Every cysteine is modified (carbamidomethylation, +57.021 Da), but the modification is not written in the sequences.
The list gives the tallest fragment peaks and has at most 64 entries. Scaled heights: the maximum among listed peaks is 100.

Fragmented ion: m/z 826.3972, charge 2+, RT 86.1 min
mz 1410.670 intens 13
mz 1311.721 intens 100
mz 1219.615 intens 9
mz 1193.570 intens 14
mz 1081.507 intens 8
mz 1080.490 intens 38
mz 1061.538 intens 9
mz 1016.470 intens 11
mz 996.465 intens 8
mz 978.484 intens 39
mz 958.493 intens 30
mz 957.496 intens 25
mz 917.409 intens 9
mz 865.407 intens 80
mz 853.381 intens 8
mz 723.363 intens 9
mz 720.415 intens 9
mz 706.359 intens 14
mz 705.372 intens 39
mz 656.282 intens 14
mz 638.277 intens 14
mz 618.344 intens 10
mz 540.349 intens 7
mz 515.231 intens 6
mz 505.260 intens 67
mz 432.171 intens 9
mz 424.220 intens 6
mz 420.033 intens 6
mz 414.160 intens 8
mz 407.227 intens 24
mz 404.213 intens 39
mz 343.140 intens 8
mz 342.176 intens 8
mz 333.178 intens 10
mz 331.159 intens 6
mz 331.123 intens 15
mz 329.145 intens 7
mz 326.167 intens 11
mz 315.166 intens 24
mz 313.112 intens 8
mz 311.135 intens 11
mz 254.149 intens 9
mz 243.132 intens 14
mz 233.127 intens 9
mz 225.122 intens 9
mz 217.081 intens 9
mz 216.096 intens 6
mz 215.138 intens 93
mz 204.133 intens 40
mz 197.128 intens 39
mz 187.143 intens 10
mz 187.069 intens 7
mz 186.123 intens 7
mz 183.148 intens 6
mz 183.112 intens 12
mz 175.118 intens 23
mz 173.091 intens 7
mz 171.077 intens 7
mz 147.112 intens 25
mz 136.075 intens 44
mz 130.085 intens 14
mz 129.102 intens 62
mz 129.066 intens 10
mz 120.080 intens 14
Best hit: ELTDNTLCSITAEGK
Confidence in the match: 99%
PTMs: only the fixed ones
Formula: C67H114N18O28S
Mass error: +1.7 ppm
Share of listed intensity explained: 54%
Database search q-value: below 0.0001
Organism: Mytilus edulis
Observed mass: 1650.780 Da
Fragment annotation: 129.102 = y_1-H2O | 130.085 = y_1-NH3 | 147.112 = y_1 | 173.091 = int(TA) | 186.123 = y_2-H2O | 187.069 = int(EG) | 204.133 = y_2 | 215.138 = a_2 | 216.096 = int(NT) | 217.081 = int(TD) | 225.122 = b_2-H2O | 243.132 = b_2 | 313.112 = int(TDN-H2O) | 315.166 = y_3-H2O | 326.167 = b_3-H2O | 331.123 = int(TDN) | 333.178 = y_3 | 404.213 = y_4 | 432.171 = int(TDNT) | 505.260 = y_5 | 618.344 = y_6 | 656.282 = b_6-H2O | 705.372 = y_7 | 865.407 = y_8 | 978.484 = y_9 | 1061.538 = y_10-H2O | 1193.570 = y_11

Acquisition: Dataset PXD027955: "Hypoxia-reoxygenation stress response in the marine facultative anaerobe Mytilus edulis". Material from Mytilus edulis was analysed. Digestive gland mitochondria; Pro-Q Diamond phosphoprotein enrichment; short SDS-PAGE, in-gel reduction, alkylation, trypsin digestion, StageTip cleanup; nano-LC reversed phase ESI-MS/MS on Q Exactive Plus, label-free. Conditions of this sample: material: digestive gland mitochondria; extract: phosphoprotein enrichment; treatment: normoxic control. The digest was prepared with trypsin.